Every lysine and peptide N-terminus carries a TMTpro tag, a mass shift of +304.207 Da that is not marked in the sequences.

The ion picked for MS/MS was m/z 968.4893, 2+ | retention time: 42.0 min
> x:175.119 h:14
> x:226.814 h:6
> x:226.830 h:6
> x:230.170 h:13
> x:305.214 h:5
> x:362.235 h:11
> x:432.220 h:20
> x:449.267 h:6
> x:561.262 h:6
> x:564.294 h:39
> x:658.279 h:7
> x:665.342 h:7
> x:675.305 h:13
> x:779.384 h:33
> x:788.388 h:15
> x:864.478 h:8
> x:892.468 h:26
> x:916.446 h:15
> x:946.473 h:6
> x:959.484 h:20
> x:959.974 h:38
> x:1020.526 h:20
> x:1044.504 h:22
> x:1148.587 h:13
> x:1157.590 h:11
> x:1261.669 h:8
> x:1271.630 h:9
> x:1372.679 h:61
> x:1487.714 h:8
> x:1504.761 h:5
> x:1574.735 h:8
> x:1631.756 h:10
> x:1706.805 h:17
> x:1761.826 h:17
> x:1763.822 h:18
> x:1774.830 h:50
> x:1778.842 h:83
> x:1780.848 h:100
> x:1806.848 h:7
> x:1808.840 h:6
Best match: GSDTNIQQLNEQER
Certainty: 0.99
Mods: only the fixed ones
Molecular formula: C72[13C]7H131N23[15N]2O31
Precursor error: +1.1 ppm
Matched intensity: 57%
Precursor neutral mass: 1934.964 Da
Labelled peaks: 1372.679 (y_11), 564.294 (b_3), 959.974 (parent-17^2+), 779.384 (b_5), 892.468 (b_6), 1044.504 (y_8), 432.220 (y_3), 959.484 (parent-18^2+), 1020.526 (b_7), 788.388 (y_6), 916.446 (y_7), 175.119 (y_1), 1148.587 (b_8), 675.305 (y_5), 1157.590 (y_9), 362.235 (b_1), 1271.630 (y_10), 1574.735 (y_13), 1261.669 (b_9), 864.478 (a_6), 1487.714 (y_12), 665.342 (b_4), 658.279 (y_5-17), 449.267 (b_2), 561.262 (y_4), 1504.761 (b_11), 305.214 (intact tag)

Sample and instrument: Proteins were digested with trypsin. Which instrument? Orbitrap Fusion Lumos.